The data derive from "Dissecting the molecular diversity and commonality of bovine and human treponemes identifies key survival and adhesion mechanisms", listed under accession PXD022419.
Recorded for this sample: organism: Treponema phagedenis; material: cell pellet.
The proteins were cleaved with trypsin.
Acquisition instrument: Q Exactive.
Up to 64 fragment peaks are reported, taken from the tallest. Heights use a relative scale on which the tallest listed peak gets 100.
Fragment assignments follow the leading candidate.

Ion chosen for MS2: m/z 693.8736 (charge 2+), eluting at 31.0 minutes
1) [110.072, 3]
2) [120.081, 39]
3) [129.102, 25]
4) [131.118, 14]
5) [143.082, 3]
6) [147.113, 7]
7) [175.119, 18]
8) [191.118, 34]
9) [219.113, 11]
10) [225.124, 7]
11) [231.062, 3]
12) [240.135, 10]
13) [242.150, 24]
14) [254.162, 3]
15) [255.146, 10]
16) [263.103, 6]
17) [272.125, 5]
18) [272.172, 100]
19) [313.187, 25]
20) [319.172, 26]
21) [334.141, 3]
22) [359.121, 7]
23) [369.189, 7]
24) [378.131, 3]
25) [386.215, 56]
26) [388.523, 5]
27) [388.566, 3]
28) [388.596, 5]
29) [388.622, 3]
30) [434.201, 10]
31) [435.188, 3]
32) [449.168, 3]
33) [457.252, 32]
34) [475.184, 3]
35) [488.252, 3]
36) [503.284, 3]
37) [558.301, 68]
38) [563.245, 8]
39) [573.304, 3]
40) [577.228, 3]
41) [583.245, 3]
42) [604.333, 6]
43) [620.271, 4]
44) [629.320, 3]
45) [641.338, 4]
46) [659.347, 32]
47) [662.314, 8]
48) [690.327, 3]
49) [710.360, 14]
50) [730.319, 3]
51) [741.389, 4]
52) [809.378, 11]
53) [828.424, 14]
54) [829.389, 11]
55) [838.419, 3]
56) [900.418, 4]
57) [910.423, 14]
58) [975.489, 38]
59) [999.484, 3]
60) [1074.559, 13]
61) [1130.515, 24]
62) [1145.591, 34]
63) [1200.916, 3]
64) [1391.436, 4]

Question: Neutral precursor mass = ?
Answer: The value is 1385.733 Da, the product of (m/z − 1.00728) and 2.

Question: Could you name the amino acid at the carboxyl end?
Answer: Lysine (K)

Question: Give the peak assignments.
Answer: 147.113 (y1 +K) | 503.284 (y4 +EQV) | 604.333 (y5 +T) | 741.389 (y6 +H) | 828.424 (y7 +S) | 975.489 (y8 +F) | 488.252 (y8^2+) | 1074.559 (y9 +V) | 1145.591 (y10 +A) | 573.304 (y10^2+) | 242.150 (b2 +LQ) | 313.187 (b3 +A) | 129.102 (y1-18) | 225.124 (b2-17) | 110.072 (immonium H) | 120.081 (immonium F)

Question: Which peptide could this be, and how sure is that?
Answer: LQAVFSHTEQVK
Confidence: 0.99
Lower-ranked matches: n/a
Probable co-eluting peptide: EKGYTFVEDSGR, 2+, precursor 694.33. Ions: 175.119 (y1) | 319.172 (y3) | 434.201 (y4) | 563.245 (y5) | 662.314 (y6) | 809.378 (y7) | 910.423 (y8) | 1130.515 (y10)